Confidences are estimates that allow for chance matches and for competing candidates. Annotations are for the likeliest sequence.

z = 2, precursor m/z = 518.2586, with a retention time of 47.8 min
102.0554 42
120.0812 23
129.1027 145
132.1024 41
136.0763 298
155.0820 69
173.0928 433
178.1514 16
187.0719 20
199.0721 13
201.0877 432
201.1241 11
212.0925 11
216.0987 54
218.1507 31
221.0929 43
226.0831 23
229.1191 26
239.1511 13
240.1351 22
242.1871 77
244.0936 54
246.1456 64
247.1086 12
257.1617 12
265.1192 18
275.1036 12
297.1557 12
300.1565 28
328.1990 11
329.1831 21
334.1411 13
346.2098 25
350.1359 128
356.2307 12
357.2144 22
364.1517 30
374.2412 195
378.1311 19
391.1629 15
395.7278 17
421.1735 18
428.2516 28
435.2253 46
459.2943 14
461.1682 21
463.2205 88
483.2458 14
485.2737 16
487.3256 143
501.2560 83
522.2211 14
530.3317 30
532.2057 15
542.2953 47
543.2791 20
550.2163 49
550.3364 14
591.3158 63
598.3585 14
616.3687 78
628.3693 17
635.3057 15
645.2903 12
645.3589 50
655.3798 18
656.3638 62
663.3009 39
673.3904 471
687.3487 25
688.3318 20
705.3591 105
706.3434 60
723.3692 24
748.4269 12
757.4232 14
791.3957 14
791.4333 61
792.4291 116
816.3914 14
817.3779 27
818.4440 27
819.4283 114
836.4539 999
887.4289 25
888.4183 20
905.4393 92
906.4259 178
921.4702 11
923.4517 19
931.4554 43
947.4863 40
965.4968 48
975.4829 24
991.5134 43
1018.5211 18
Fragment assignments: 102.06 is immonium E, 120.08 is immonium F, 201.12 is y(2)-NH3, 216.10 is a(2), 218.15 is y(2), 226.08 is b(2)-H2O, 244.09 is b(2), 328.20 is y(3)-H2O, 329.18 is y(3)-NH3, 346.21 is y(3), 391.16 is b(3), 459.29 is y(4), 530.33 is y(5), 645.36 is y(6), 792.43 is y(7), 921.47 is y(8)
Match: NEFDAIQKA
P(correct): 90%
Monoisotopic mass: 1034.5033 Da | Mass error: -0.6 ppm | Intensity explained: 9% | Bonds covered: 7 of 8 | Species: Homo sapiens | Order not shown by the fragments: K8-A9

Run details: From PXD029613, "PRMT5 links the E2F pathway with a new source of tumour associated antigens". Source organism: Homo sapiens. No protease digestion was performed before the peptides were measured. Data were collected on Orbitrap Fusion Lumos.